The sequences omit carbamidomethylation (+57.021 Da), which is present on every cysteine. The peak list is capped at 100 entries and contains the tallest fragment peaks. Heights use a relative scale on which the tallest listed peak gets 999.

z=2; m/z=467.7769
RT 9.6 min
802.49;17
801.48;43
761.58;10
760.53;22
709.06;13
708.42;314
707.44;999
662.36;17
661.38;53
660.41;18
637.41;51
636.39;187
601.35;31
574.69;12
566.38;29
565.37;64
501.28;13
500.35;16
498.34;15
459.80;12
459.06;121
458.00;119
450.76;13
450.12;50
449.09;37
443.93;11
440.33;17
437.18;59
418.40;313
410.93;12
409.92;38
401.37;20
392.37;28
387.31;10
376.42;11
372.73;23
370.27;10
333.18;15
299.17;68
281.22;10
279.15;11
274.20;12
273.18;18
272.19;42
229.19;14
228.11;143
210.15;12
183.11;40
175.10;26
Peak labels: 175.10: y1 | 437.18: y3 | 565.37: y4 | 636.39: y5 | 707.44: y6 | 418.40: y7++ | 228.11: b2 | 299.17: b3 | 661.38: b6 | 760.53: b7 | 459.06: precursor-H2O++ | 566.38: y4 iso1 | 637.41: y5 iso1 | 662.36: b6 iso1 | 708.42: y6 iso1 | 761.58: b7 iso1
Top hit: VKAAQYVR (confident)
Precursor mass error: -0.4 ppm | Explained intensity: 76% | Source protein: Alkyl hydroperoxide reductase C (ahpC, P80239) | Precursor neutral mass: 933.539 Da

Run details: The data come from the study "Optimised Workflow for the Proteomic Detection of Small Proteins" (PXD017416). The analysed material came from Bacillus subtilis subsp. subtilis str. 168. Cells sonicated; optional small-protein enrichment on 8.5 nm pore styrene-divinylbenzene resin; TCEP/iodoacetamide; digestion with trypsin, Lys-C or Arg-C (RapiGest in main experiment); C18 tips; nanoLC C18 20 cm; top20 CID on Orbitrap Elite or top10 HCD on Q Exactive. The sample: strain: 168 trp+; material: cells (intracellular proteins); extract: Arg-C digest; method: LTQ Orbitrap Elite, CID. Enzyme used for proteolysis: trypsin. Precursors were fragmented using CID. MS2 resolution: low (0.5 m/z tolerance).